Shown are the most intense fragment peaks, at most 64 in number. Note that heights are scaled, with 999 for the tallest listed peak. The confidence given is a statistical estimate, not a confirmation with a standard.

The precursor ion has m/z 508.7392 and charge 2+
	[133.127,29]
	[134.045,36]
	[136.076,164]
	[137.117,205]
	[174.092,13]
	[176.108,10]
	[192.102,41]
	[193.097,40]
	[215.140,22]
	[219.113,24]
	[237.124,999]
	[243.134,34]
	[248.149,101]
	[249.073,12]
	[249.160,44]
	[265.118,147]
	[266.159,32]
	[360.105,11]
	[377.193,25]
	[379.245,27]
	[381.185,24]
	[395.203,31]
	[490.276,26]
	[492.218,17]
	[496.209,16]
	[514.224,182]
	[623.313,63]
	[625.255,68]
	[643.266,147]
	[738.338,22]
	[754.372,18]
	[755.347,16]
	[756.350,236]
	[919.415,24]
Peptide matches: not identified

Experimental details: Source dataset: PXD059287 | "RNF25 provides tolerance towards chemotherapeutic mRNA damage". Organism of origin: Homo sapiens. Sample conditions: strain: HAP1; material: cells; dose: 5 µM; time: 4 hours; extract: diGly (ubiquitin remnant) peptide enrichment. enzyme=trypsin. The measurements used Q Exactive Plus as the mass spectrometer and HCD for fragmentation.